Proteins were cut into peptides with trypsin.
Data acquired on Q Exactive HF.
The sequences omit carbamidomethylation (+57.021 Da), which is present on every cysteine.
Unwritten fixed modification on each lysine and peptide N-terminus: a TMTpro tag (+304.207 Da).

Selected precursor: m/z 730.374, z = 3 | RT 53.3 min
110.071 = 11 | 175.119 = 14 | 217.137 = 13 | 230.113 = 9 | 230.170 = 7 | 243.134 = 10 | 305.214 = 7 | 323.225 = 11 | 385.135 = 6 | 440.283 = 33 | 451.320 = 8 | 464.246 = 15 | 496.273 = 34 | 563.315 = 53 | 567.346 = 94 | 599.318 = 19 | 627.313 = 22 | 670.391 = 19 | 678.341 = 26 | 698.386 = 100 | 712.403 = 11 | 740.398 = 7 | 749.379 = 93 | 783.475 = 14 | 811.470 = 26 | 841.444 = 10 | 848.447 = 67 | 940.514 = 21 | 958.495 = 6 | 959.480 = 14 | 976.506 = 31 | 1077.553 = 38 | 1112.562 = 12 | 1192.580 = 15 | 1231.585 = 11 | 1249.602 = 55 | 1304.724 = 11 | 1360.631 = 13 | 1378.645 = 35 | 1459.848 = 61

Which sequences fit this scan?
VYMLEGDTQVADVTTSR (0.99)

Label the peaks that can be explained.
- 175.12: y1
- 230.11: internal TQ
- 243.13: internal LE
- 305.21: tag ion
- 464.25: y4
- 563.32: y5
- 567.35: b2
- 670.39: a3
- 678.34: y6
- 698.39: b3
- 749.38: y7
- 783.48: a4
- 811.47: b4
- 848.45: y8
- 940.51: b5
- 958.50: y9-H2O
- 959.48: y9-NH3
- 976.51: y9
- 1077.55: y10
- 1112.56: b7
- 1192.58: y11
- 1231.59: y12-H2O
- 1249.60: y12
- 1360.63: y13-H2O
- 1378.65: y13

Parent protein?
Fatty acid synthase (Fasn, P12785), residues 1067 to 1083.